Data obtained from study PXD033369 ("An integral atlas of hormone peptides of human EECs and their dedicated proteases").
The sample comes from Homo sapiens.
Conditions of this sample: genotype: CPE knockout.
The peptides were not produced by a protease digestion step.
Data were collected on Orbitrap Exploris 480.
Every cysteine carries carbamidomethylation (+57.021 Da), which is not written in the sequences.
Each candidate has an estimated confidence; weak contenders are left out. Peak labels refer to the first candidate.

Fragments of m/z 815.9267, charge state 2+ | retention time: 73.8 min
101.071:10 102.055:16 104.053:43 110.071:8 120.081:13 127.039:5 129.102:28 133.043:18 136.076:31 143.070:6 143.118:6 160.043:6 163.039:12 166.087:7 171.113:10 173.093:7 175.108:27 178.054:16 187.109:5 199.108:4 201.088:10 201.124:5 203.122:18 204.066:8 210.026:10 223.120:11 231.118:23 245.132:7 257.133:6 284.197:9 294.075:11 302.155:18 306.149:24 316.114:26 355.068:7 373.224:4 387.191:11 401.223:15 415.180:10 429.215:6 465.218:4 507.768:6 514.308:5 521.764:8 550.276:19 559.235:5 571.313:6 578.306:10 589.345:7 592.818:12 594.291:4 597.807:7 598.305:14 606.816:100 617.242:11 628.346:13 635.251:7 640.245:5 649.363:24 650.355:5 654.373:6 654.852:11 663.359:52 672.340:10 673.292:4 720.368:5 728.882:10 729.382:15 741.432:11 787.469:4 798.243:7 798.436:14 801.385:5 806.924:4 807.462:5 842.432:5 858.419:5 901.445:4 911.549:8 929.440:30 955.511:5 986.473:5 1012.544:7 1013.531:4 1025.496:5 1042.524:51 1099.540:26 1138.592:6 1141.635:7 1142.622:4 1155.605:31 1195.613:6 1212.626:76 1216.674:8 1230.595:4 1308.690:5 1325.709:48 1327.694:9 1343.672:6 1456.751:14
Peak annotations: {"102.055": "imm E", "104.053": "imm M", "143.118": "int IG-CO", "171.113": "int IG", "173.093": "a2", "175.108": "y2", "201.088": "b2", "203.122": "int MV-CO", "231.118": "int MV", "245.132": "int LM", "284.197": "int IIG", "302.155": "int GLM", "306.149": "y3", "316.114": "b3", "387.191": "a4", "401.223": "y4-H2O", "415.180": "b4", "465.218": "b10++", "521.764": "b11++", "559.235": "b6", "578.306": "b12++", "589.345": "y6", "597.807": "b13-H2O++", "598.305": "b13-NH3++", "606.816": "b13++", "649.363": "y14-H2O++", "654.852": "b14-NH3++", "663.359": "b14++", "673.292": "b7", "720.368": "b15-NH3++", "728.882": "b15++", "729.382": "b15++ isotope", "801.385": "b8", "806.924": "p-H2O++", "901.445": "a10", "929.440": "b10", "1025.496": "b11-NH3", "1042.524": "b11", "1138.592": "b12-NH3", "1141.635": "y12-H2O", "1142.622": "y12-NH3", "1155.605": "b12", "1195.613": "b13-NH3", "1212.626": "b13", "1216.674": "y13", "1308.690": "b14-NH3", "1325.709": "b14", "1456.751": "b15"}
Leading candidate: AEDVGSNKGAIIGLMVG
Conf.: 0.99
Mods: none | Chemical formula: C69H119N19O24S | Theoretical neutral mass: 1629.8396 Da | Error: -0.5 ppm | Intensity explained: 65% | Bonds covered: 12 of 16 | Protein match: Amyloid-beta precursor protein (APP, P05067) | Species: Homo sapiens | Measured neutral mass: 1629.839 Da